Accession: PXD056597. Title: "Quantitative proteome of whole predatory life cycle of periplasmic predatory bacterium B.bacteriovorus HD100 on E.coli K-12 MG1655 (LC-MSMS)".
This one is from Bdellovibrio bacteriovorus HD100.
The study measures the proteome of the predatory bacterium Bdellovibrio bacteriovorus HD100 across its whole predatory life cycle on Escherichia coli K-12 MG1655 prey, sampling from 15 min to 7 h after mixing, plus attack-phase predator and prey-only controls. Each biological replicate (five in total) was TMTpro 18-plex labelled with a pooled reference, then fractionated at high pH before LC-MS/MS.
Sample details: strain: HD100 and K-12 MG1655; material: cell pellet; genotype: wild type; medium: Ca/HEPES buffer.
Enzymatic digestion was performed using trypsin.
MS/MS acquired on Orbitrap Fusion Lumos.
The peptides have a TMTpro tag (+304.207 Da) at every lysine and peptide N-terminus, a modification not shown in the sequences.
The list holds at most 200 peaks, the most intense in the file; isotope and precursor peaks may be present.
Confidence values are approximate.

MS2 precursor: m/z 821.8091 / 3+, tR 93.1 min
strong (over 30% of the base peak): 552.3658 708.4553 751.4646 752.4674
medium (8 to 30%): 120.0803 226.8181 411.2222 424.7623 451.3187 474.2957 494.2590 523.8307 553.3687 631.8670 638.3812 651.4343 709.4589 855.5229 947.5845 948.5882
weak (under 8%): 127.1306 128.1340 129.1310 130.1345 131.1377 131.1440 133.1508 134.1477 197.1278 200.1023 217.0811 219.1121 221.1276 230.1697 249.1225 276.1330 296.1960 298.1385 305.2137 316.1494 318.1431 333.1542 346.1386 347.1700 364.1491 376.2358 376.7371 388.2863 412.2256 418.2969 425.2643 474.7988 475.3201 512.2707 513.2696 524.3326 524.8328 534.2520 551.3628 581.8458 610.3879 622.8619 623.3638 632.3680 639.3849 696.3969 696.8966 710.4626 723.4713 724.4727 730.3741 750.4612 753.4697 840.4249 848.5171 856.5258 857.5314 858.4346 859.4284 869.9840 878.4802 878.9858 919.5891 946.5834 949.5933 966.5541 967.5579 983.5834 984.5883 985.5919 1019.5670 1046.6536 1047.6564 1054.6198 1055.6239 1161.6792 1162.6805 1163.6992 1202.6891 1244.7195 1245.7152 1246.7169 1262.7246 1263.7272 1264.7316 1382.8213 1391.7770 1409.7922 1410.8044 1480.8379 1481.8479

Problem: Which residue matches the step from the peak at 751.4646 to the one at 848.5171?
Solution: A difference of 97.0525 is observed; it matches proline (P), residue mass 97.0528.

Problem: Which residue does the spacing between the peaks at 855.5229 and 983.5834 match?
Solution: The match is glutamine (Q): gap 128.0605, residue mass 128.0586.

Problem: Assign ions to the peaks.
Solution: 451.3187 is y1, 552.3658 is y2, 651.4343 is y3, 708.4553 is y4, 855.5229 is y5, 983.5834 is y6, 1054.6198 is y7, 418.2969 is b1, 475.3201 is b2, 638.3812 is b3, 751.4646 is b4, 848.5171 is b5, 947.5845 is b6, 1046.6536 is b7, 1161.6792 is b8, 1262.7246 is b9, 1409.7922 is b10, 1480.8379 is b11, 966.5541 is y6-17, 1244.7195 is b9-18, 1391.7770 is b10-18, 610.3879 is a3, 723.4713 is a4, 919.5891 is a6, 197.1278 is int PV, 200.1023 is int AQ, 217.0811 is int DT, 219.1121 is int FA, 221.1276 is int TF-28, 249.1225 is int TF, 276.1330 is int QF, 296.1960 is int PVV, 298.1385 is int VDT-18, 316.1494 is int VDT, 333.1542 is int QFG, 346.1386 is int DTF-18, 347.1700 is int FAQ, 364.1491 is int DTF, 411.2222 is int PVVD, 512.2707 is int PVVDT, 120.0803 is Imm-F, 305.2137 is cleaved tag, 127.1306 is reporter ion, 128.1340 is reporter ion, 129.1310 is reporter ion, 130.1345 is reporter ion, 131.1377 is reporter ion, 131.1440 is reporter ion, 133.1508 is reporter ion, 134.1477 is reporter ion, 412.2256 is int PVVD isotope, 513.2696 is int PVVDT isotope, 553.3687 is y2 isotope, 639.3849 is b3 isotope, 709.4589 is y4 isotope, 710.4626 is y4 2nd isotope, 724.4727 is a4 isotope, 752.4674 is b4 isotope, 753.4697 is b4 2nd isotope, 856.5258 is y5 isotope, 857.5314 is y5 2nd isotope, 948.5882 is b6 isotope, 949.5933 is b6 2nd isotope, 967.5579 is y6-17 isotope, 984.5883 is y6 isotope, 985.5919 is y6 2nd isotope, 1047.6564 is b7 isotope, 1055.6239 is y7 isotope, 1162.6805 is b8 isotope, 1245.7152 is b9-18 isotope, 1246.7169 is b9-18 2nd isotope, 1263.7272 is b9 isotope, 1264.7316 is b9 2nd isotope, 1410.8044 is b10 isotope, 1481.8479 is b11 isotope

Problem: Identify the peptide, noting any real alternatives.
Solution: LGYIPVVDTFAQFGVTK - 99%

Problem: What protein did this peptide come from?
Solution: Transketolase-like pyrimidine-binding domain-containing protein (Bd3475, Q6MHR5), residues 414 to 430.